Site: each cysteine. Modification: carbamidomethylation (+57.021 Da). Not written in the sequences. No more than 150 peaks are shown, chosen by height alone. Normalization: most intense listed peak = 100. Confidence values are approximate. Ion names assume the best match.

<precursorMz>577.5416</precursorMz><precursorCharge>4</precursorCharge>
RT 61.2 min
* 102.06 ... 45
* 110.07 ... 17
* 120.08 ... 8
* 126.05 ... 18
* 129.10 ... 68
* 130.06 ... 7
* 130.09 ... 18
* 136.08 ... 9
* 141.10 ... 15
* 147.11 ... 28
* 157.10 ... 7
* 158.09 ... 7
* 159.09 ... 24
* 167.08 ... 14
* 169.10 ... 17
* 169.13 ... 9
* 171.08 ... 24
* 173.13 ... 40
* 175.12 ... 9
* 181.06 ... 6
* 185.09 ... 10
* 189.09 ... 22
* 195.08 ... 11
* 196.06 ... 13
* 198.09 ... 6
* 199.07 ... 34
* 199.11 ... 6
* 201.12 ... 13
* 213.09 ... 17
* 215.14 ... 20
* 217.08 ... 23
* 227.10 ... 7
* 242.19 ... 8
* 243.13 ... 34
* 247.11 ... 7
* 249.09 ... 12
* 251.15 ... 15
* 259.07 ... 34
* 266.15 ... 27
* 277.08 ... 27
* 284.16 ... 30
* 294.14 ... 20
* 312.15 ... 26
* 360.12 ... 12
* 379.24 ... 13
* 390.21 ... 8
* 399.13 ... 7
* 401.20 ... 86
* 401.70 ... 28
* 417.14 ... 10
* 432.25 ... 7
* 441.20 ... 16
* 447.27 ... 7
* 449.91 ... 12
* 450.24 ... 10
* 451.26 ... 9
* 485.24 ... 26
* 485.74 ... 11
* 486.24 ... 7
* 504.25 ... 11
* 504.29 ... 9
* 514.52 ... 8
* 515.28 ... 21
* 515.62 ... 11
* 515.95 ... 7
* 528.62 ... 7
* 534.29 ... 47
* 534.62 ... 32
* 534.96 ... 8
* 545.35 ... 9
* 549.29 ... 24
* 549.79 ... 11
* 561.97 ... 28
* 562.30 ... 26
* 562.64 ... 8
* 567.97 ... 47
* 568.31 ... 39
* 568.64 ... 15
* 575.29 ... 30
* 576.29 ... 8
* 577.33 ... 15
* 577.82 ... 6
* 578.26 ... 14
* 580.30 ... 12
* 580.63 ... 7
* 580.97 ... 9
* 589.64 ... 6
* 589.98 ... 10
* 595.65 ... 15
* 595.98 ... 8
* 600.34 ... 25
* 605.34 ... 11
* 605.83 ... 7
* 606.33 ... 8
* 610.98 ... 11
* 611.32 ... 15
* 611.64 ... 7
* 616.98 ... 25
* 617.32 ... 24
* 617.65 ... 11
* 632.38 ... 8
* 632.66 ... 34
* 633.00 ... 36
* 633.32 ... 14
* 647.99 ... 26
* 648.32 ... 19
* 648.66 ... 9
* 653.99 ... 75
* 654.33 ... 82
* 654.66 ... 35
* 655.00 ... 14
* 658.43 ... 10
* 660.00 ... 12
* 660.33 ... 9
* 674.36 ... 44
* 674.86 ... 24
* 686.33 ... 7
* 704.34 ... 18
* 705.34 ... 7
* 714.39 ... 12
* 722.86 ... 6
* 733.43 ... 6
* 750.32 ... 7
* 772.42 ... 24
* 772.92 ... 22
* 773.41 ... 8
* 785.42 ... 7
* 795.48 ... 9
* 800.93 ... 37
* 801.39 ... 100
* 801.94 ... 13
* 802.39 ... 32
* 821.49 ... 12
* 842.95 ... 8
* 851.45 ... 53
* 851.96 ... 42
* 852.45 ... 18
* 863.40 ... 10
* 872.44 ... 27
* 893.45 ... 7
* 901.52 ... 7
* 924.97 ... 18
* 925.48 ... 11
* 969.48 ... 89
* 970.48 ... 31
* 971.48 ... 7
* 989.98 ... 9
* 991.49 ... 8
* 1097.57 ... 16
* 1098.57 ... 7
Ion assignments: 147.11 (y1 +K); 390.21 (y3 +GW); 504.25 (y4 +N); 575.29 (y5 +A); 704.34 (y6 +E); 801.39 (y7 +P); 401.20 (y7^2); 969.48 (y9 +PA); 485.24 (y9^2); 1097.57 (y10 +K); 549.29 (y10^2); 605.83 (y11^2 +I); 674.36 (y12^2 +H); 449.91 (y12^3); 772.42 (y14^2 +PV); 515.28 (y14^3); 800.93 (y15^2 +G); 534.29 (y15^3); 851.45 (y16^2 +T); 567.97 (y16^3); 924.97 (y17^2 +M[Oxidation]); 616.98 (y17^3); 660.00 (y18^3 +E); 217.08 (b2 +ES); 129.10 (y1-H2O); 130.09 (y1-NH3); 486.24 (y4-H2O); 686.33 (y6-H2O); 842.95 (y16-NH3^2); 199.07 (b2-H2O); 312.15 (b3-H2O); 441.20 (b4-H2O); 102.06 (a1); 189.09 (a2); 141.10 (int PA-CO); 169.10 (int PA); 173.13 (int SI-CO); 199.11 (int PE-CO); 201.12 (int SI); 215.14 (int IE-CO); 227.10 (int PE); 242.19 (int IK); 243.13 (int IE); 249.09 (int M[Oxidation]T); 251.15 (int HI); 259.07 (int EM[Oxidation]-H2O); 266.15 (int PAP); 277.08 (int EM[Oxidation]); 379.24 (int HIK); 447.27 (int PVHI); 110.07 (immonium H); 159.09 (immonium W); 401.70 (y7^2 iso1); 450.24 (y12^3 iso1); 485.74 (y9^2 iso1); 515.62 (y14^3 iso1); 515.95 (y14^3 iso2); 534.62 (y15^3 iso1); 534.96 (y15^3 iso2); 549.79 (y10^2 iso1); 568.31 (y16^3 iso1); 568.64 (y16^3 iso2); 576.29 (y5 iso1); 606.33 (y11^2 iso1); 617.32 (y17^3 iso1); 617.65 (y17^3 iso2); 660.33 (y18^3 iso1); 674.86 (y12^2 iso1); 705.34 (y6 iso1); 772.92 (y14^2 iso1); 802.39 (y7 iso1); 851.96 (y16^2 iso1); 852.45 (y16^2 iso2); 925.48 (y17^2 iso1); 970.48 (y9 iso1); 971.48 (y9 iso2); 1098.57 (y10 iso1)
Candidates:
1. ESIEM[Oxidation]TGPVHIKPAPEANGWK (0.99)
Modified residues: oxidation on M5
Molecular formula: C102H159N27O32S
Precursor error: +0.3 ppm
Backbone bonds with an ion: 16 of 20
Protein match: Heme-binding protein 2 (AXG93_2931s1350, A0A176VX92)
Residues: 113-133
Species: Marchantia polymorpha
Order not shown by the fragments: E1-S2, P8-V9, P13-A14, G19-W20

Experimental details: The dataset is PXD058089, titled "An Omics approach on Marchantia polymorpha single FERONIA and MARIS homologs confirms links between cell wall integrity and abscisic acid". Origin (species): Marchantia polymorpha. Sample details: run type: fraction series; material: thallus with rhizoids; pooled conditions: Tak-1, Tak-2, Mpfer-1, Mpmri-1; extract: strong cation exchange fractionation; fraction: SCX fraction 8. Digestion was done with trypsin. Fragmentation by HCD; spectra measured on Q Exactive Plus.